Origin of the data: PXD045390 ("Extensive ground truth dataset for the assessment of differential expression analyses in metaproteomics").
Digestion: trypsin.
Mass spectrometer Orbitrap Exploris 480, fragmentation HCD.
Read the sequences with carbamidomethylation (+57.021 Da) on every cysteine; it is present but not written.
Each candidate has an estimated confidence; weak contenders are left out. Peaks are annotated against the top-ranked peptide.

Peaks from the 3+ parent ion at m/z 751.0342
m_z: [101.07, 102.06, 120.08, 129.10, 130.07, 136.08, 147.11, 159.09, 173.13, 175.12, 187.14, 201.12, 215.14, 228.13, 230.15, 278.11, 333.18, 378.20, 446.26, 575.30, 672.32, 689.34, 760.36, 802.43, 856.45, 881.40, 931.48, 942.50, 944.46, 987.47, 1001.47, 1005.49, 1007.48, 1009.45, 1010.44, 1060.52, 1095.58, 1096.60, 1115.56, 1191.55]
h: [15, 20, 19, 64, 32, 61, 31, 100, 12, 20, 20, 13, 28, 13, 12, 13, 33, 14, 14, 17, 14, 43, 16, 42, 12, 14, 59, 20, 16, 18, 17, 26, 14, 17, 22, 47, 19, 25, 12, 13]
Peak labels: 147.11: y1 +K, 333.18: y3 +GE, 446.26: y4 +L, 575.30: y5 +E, 689.34: y6 +N, 802.43: y7 +L, 931.48: y8 +E, 1060.52: y9 +E, 215.14: b2 +IT, 1005.49: b9, 1191.55: b10 +W, 129.10: y1-H2O, 672.32: y6-NH3, 987.47: b9-H2O, 187.14: a2, 228.13: internal LN, 230.15: internal TK, 102.06: E immonium, 120.08: F immonium, 159.09: W immonium
Hits:
1) ITKPFSDESWEELNELGEK, probability 99%
Calculated mass: 2250.0692 Da; Error: +5.1 ppm; Neutral mass: 2250.081 Da